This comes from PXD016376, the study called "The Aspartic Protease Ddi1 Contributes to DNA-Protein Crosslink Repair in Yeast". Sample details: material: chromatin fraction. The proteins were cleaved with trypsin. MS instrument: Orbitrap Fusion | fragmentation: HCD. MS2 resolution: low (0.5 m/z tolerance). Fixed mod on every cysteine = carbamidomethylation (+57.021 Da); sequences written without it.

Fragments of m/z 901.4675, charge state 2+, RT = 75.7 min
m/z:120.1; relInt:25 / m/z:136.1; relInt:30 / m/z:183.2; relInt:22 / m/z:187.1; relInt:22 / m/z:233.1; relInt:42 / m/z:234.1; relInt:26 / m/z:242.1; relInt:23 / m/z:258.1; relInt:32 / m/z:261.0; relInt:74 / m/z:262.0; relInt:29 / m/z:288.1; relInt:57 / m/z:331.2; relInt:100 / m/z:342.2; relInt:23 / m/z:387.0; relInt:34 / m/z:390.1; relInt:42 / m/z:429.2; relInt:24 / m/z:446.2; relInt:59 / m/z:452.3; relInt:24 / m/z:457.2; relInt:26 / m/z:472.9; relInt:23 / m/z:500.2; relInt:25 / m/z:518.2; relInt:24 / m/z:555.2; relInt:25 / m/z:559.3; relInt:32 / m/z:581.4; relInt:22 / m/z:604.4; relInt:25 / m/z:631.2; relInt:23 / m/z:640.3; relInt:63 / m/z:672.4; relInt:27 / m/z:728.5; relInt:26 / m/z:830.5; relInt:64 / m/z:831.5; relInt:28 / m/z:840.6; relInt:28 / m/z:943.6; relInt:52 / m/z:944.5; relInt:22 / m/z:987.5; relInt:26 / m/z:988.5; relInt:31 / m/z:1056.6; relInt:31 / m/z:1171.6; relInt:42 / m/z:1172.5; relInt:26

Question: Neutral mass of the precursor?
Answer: The expression (m/z − 1.00728) × 2 evaluates to 1800.920 Da.

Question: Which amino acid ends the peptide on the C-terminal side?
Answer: That is lysine (K).

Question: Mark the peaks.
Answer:
- 234.1: y2 +SK
- 331.2: y3 +P
- 446.2: y4 +D
- 559.3: y5 +L
- 672.4: y6 +I
- 830.5: y8 +SA
- 943.6: y9 +L
- 1056.6: y10 +L
- 1171.6: y11 +D
- 261.0: b2 +ME
- 390.1: b3 +E
- 518.2: b4 +Q
- 631.2: b5 +L
- 429.2: y4-NH3
- 500.2: b4-H2O
- 233.1: a2
- 831.5: y8 13C
- 944.5: y9 13C
- 1172.5: y11 13C

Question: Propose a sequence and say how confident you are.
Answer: MEEQLDLLSAILDPSK (0.99)

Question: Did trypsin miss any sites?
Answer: None were missed.